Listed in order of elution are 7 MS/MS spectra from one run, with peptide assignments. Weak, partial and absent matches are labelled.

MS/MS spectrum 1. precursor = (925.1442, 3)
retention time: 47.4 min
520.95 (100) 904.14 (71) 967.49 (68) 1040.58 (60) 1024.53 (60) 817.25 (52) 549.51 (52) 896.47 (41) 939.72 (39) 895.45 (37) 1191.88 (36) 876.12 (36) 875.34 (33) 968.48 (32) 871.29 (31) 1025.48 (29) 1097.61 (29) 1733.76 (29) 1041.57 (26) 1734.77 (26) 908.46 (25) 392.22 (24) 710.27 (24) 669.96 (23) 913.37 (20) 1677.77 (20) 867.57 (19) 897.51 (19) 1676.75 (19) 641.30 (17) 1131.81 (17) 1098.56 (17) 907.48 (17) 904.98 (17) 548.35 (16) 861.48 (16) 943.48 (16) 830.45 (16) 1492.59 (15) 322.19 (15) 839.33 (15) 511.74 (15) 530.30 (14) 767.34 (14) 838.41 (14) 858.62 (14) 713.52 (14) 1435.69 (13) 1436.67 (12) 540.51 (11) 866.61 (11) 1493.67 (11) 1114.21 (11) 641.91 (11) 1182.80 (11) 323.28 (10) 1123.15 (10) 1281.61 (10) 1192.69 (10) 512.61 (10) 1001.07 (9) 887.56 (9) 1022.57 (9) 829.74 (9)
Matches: {"(+229.16)-GEGGPP(+15.99)GVAGPP(+15.99)GGSGP(+15.99)AGPP(+15.99)GP(+15.99)QGVK(+229.16)": 0.35}
What each peak is: y6 at 830.45 | y7 at 943.48 | y8 at 1040.58 | y8²⁺ at 520.95 | y9 at 1097.61 | y9²⁺ at 549.51 | y11 at 1281.61 | y11²⁺ at 641.30 | y12²⁺ at 669.96 | y13²⁺ at 713.52 | y17²⁺ at 875.34 | y18²⁺ at 904.14 | y19²⁺ at 939.72 | b4 at 530.30 | b8 at 896.47 | b9 at 967.49 | b10 at 1024.53 | b15 at 1435.69 | b16 at 1492.59 | b18 at 1676.75 | b18²⁺ at 839.33 | b19 at 1733.76 | b19²⁺ at 867.57 | b22²⁺ at 1001.07 | y8-H2O at 1022.57 | y17-H2O²⁺ at 866.61 | b19-H2O²⁺ at 858.62 | b8 13C at 897.51 | b9 13C at 968.48 | b10 13C at 1025.48 | y8 13C at 1041.57 | y9 13C at 1098.56 | b15 13C at 1436.67 | b16 13C at 1493.67 | b18 13C at 1677.77 | b19 13C at 1734.77

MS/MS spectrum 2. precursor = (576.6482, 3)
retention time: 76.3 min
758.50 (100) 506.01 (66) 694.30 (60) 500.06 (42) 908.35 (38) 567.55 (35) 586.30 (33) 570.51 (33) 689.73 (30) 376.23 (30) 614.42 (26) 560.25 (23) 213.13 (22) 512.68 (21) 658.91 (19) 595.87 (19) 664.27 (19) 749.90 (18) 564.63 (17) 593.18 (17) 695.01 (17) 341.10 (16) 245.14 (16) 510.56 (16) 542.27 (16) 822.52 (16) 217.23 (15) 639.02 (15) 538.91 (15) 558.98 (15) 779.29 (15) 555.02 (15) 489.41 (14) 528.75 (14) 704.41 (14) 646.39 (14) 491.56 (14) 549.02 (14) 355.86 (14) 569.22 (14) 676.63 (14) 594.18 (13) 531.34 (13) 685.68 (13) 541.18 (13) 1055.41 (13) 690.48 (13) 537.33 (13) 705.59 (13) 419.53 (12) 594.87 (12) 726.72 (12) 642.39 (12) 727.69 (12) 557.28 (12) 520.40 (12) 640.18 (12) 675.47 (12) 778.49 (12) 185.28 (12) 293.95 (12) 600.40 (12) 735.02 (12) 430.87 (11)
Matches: {"LVQAEYWHDPIK(+229.16)": 0.99}
What each peak is: y1 at 376.23 | y2 at 489.41 | y3 at 586.30 | y6²⁺ at 512.68 | y8²⁺ at 658.91 | y9²⁺ at 694.30 | y10²⁺ at 758.50 | y10³⁺ at 506.01 | b2 at 213.13 | b3 at 341.10 | b5 at 541.18 | b6 at 704.41 | p-H2O³⁺ at 570.51

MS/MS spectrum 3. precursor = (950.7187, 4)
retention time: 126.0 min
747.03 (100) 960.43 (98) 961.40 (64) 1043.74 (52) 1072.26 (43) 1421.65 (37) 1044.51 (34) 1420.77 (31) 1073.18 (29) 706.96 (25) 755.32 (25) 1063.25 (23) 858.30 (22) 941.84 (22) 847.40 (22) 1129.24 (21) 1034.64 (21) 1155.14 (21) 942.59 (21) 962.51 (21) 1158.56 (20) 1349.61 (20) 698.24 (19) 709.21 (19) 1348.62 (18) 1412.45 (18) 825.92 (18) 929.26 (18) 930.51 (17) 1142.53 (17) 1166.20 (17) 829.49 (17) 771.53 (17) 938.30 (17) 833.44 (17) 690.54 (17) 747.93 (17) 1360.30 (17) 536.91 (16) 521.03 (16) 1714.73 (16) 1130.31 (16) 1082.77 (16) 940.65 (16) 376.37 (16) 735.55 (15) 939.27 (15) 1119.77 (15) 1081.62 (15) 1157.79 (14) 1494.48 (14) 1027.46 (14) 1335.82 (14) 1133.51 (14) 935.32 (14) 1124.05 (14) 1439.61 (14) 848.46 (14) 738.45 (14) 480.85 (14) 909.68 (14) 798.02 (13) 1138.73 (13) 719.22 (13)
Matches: {"(+229.16)-GFP(+15.99)GDAGLP(+15.99)GPP(+15.99)GFLGPP(+15.99)GPAGTP(+15.99)GQIDC(+57.02)DTDVK(+229.16)": 0.30}
What each peak is: y1 at 376.37 | y7 at 1081.62 | y11²⁺ at 747.03 | y13²⁺ at 825.92 | y18²⁺ at 1043.74 | y19²⁺ at 1072.26 | y24²⁺ at 1335.82 | y26²⁺ at 1420.77 | b5 at 719.22 | b7 at 847.40 | b8 at 960.43 | b16 at 1714.73 | b27²⁺ at 1360.30 | y18-H2O²⁺ at 1034.64 | b7-H2O or b15²⁺ at 829.49 | b7 13C at 848.46 | b8 13C at 961.40

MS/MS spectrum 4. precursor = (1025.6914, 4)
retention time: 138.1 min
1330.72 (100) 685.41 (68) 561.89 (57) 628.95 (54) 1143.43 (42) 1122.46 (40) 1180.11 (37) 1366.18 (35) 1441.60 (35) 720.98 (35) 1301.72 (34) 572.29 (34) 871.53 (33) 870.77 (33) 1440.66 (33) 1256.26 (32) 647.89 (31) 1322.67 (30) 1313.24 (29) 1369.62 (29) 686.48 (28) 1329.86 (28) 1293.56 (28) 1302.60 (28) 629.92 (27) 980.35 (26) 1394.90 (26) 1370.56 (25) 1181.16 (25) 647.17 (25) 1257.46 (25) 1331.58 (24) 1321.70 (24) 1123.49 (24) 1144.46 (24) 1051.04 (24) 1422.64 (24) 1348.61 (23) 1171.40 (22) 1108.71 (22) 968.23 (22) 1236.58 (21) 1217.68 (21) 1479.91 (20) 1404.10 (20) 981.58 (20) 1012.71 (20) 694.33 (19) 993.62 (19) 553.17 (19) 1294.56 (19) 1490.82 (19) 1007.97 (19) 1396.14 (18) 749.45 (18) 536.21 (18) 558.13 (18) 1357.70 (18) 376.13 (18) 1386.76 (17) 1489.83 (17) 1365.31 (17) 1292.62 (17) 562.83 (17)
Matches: {"(+229.16)-C(+57.02)EC(+57.02)PFGYILAGNEC(+57.02)VDTDEC(+57.02)SVGNPC(+57.02)GNGTC(+57.02)K(+229.16) selected as M+1": 0.50, "(+229.16)-C(+57.02)EC(+57.02)PFGYILAGN(+0.98)EC(+57.02)VDTDEC(+57.02)SVGNPC(+57.02)GNGTC(+57.02)K(+229.16)": 0.20, "(+229.16)-C(+57.02)EC(+57.02)PFGYILAGNEC(+57.02)VDTDEC(+57.02)SVGN(+0.98)PC(+57.02)GNGTC(+57.02)K(+229.16)": 0.05, "(+229.16)-C(+57.02)EC(+57.02)PFGYILAGNEC(+57.02)VDTDEC(+57.02)SVGNPC(+57.02)GN(+0.98)GTC(+57.02)K(+229.16)": 0.05}
What each peak is, assuming the first: y1 at 376.13 | y2 at 536.21 | y4 at 694.33 | y8 at 1122.46 | y8²⁺ at 561.89 | y9 at 1236.58 | y10 at 1293.56 | y19²⁺ at 1180.11 | y21²⁺ at 1301.72 | y22²⁺ at 1329.86 | b6 at 980.35 | b7 at 1143.43 | b7²⁺ at 572.29 | b8²⁺ at 628.95 | b9 at 1369.62 | b9²⁺ at 685.41 | b10 at 1440.66 | b10²⁺ at 720.98 | b11²⁺ at 749.45 | b17²⁺ at 1108.71 | y21-H2O²⁺ at 1292.62 | y8 13C at 1123.49 | b7 13C at 1144.46 | y10 13C at 1294.56 | b9 13C at 1370.56 | b10 13C at 1441.60

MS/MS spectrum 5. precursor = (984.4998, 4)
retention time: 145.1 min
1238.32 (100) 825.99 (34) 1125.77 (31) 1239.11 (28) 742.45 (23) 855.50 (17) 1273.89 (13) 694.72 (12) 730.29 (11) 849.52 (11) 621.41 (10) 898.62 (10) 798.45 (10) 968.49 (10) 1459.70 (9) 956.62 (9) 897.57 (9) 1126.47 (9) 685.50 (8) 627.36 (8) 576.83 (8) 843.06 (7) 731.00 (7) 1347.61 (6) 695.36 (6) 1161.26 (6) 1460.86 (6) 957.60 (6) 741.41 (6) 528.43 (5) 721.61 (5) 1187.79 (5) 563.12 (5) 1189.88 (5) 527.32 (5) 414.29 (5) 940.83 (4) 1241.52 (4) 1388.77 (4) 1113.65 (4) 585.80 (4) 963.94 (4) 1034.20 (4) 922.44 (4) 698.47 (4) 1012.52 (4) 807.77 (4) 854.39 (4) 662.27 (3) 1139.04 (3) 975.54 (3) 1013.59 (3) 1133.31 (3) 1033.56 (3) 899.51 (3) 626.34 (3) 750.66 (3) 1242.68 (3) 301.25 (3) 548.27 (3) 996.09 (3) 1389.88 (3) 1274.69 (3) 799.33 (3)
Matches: {"(+229.16)-QVEVIVDTGAM(+15.99)APGAPQVQ(+0.98)AEEAELTVEAGHTATLR": 0.80, "(+229.16)-QVEVIVDTGAM(+15.99)APGAPQ(+0.98)VQAEEAELTVEAGHTATLR": 0.10}
What each peak is, assuming the first: y6 at 698.47 | y18²⁺ at 963.94 | y21²⁺ at 1125.77 | y24²⁺ at 1238.32 | y24³⁺ at 825.99 | y25²⁺ at 1273.89 | y26²⁺ at 1347.61 | b4 at 685.50 | b5 at 798.45 | b6 at 897.57 | b7 at 1012.52 | b8 at 1113.65 | b10 at 1241.52 | b10²⁺ at 621.41 | b11 at 1388.77 | b12 at 1459.70 | b12²⁺ at 730.29 | b18-H2O²⁺ at 996.09 | b5 13C at 799.33 | b10 13C at 1242.68 | b11 13C at 1389.88 | b12 13C at 1460.86

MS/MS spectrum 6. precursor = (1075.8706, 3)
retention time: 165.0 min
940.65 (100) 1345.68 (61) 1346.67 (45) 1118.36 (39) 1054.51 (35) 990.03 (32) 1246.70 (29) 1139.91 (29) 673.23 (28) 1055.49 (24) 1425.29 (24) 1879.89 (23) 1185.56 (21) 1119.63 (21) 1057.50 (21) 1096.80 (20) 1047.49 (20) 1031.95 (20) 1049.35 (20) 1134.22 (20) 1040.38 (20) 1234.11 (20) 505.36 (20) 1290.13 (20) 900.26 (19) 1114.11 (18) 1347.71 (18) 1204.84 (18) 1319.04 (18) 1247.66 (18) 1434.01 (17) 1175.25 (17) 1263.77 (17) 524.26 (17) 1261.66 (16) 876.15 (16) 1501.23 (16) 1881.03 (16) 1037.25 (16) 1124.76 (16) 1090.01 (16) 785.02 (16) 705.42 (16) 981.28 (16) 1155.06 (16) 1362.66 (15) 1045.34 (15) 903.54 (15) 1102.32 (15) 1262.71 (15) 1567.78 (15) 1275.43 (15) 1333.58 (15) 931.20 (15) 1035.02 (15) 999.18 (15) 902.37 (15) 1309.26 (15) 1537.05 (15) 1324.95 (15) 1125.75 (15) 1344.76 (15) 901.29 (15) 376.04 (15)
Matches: {"(+229.16)-EELGELFAQVPSM(+15.99)GEEGGDADLSIEK(+229.16) selected as M+1": 0.60, "(+229.16)-EELGELFAQVP(+15.99)SMGEEGGDADLSIEK(+229.16) selected as M+1": 0.30}
What each peak is, assuming the first: y2 at 505.36 | y4 at 705.42 | y8 at 1119.63 | y11 at 1362.66 | y16 at 1879.89 | y16²⁺ at 940.65 | y17²⁺ at 990.03 | y19²⁺ at 1090.01 | y25²⁺ at 1434.01 | b7 at 1047.49 | b9 at 1246.70 | b10 at 1345.68 | y11-H2O at 1344.76 | b9 13C at 1247.66 | b10 13C at 1346.67 | y16 13C at 1881.03

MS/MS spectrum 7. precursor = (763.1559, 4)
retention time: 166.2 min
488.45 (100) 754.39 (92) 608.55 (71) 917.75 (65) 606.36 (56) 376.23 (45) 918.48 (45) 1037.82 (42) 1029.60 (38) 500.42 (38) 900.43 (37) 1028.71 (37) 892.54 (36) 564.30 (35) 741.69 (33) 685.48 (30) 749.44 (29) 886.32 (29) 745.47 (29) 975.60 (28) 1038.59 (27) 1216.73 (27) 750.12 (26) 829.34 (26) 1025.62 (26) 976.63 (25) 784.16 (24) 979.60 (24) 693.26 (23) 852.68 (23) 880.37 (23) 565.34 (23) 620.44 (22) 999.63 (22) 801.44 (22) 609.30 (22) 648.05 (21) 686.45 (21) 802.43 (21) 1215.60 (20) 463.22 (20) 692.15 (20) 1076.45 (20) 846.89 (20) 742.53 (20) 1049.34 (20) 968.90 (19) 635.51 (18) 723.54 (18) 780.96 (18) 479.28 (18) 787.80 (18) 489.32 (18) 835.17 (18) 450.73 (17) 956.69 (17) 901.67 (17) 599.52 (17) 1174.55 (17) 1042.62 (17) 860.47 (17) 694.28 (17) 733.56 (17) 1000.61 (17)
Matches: {"(+229.16)-ETELVVVDTPGIFDTEVPNAETSK(+229.16) selected as M+1": 0.90}
What each peak is: y1 at 376.23 | y2 at 463.22 | y3 at 564.30 | y4 at 693.26 | y7 at 975.60 | y7²⁺ at 488.45 | y12²⁺ at 784.16 | y15²⁺ at 917.75 | y17²⁺ at 1025.62 | y20²⁺ at 1174.55 | b5 at 801.44 | b6 at 900.43 | b7 at 999.63 | b9 at 1215.60 | b12²⁺ at 741.69 | b17²⁺ at 1037.82 | b17-H2O²⁺ at 1028.71 | b7 13C at 1000.61

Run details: The sample analysed here came from Homo sapiens. The digestion used trypsin. Precursors were fragmented using CID; instrument: Orbitrap Fusion. Low-resolution MS/MS; allow 0.5 m/z on fragment masses.